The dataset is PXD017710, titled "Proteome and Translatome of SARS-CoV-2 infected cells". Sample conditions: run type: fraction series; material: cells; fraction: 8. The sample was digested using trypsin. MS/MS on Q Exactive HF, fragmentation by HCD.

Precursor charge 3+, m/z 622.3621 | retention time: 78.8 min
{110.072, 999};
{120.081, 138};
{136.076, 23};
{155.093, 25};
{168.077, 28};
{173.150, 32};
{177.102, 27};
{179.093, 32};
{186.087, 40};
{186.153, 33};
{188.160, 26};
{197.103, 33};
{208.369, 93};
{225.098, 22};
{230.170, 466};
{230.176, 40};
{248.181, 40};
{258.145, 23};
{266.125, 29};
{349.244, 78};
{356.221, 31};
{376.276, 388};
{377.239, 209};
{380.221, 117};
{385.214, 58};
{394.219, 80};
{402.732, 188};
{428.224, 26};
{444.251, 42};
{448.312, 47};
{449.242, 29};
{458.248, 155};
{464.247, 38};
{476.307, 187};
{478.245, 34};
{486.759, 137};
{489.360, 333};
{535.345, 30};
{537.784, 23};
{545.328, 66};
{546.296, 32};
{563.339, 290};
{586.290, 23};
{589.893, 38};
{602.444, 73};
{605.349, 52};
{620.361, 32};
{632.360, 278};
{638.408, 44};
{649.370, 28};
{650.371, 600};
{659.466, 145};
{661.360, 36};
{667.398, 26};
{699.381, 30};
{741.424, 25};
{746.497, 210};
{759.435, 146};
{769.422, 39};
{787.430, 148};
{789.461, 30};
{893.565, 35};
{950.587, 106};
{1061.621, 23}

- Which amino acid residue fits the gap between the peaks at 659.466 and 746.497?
  The interval measures 87.031 and matches serine (S), residue mass 87.032.

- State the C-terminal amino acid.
  Lysine [K].

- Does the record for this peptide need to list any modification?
  Yes; a TMT 6/10/11-plex tag on the N-terminus and a TMT 6/10/11-plex tag on K13.

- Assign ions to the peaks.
  * 376.276 = y1
* 489.360 = y2
* 602.444 = y3
* 659.466 = y4
* 746.497 = y5
* 893.565 = y6
* 950.587 = y7
* 377.239 = b1
* 476.307 = b2
* 563.339 = b3
* 650.371 = b4
* 787.430 = b5
* 394.219 = b5++
* 458.248 = b6++
* 486.759 = b7++
* 1061.621 = y8-NH3
* 545.328 = b3-H2O
* 632.360 = b4-H2O
* 769.422 = b5-H2O
* 385.214 = b5-H2O++
* 449.242 = b6-H2O++
* 478.245 = b7-NH3++
* 349.244 = a1
* 448.312 = a2
* 535.345 = a3
* 759.435 = a5
* 186.087 = internal QG
* 197.103 = internal SH-CO
* 225.098 = internal SH
* 258.145 = internal SGI
* 266.125 = internal HQ
* 110.072 = imm. H
* 120.081 = imm. F
* 230.170 = cleaved tag

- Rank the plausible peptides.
  #1 [TMT6plex]-FVSSHQGFSGILK[TMT6plex] (0.99)

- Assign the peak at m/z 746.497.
  Assignment for m/z 746.497: y5, i.e. the last 5 residues (SGILK), charge 1+.

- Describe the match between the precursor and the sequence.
  Expected m/z 622.3610; deviation +1.7 ppm.

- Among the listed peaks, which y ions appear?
  y1, y2, y3, y4, y5, y6 and y7.

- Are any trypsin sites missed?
  It has none.